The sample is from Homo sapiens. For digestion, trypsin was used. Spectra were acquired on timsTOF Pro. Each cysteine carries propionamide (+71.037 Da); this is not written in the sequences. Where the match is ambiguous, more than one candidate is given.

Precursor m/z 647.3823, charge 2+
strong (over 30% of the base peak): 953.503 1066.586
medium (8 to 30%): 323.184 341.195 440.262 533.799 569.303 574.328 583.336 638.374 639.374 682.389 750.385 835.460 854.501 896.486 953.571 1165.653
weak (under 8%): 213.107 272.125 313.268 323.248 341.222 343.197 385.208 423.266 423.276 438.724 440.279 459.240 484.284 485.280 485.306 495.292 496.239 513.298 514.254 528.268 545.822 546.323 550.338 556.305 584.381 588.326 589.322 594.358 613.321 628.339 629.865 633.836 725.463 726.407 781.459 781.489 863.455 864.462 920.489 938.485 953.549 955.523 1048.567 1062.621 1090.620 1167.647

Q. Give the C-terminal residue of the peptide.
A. K (lysine).

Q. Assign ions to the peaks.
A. 341.195 y3, 440.262 y4, 569.303 y5, 682.389 y6, 781.459 y7, 896.486 y8, 953.503 y9, 1066.586 y10, 533.799 y10²⁺, 1165.653 y11, 583.336 y11²⁺, 513.298 b5, 725.463 b7, 854.501 b8, 953.571 b9, 1090.620 b10, 545.822 b10²⁺, 574.328 b11²⁺, 323.184 y3-H2O, 1048.567 y10-H2O, 323.248 b3-H2O, 495.292 b5-H2O, 594.358 b6-H2O, 485.306 a5, 638.374 precursor-H2O²⁺, 272.125 int(GDV), 385.208 int(VLGD)

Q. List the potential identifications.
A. KVLGDVIEVHGK (prob. 99%)

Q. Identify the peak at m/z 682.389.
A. mz=682.389; ion=y6; description=the last 6 residues (IEVHGK), charge 1+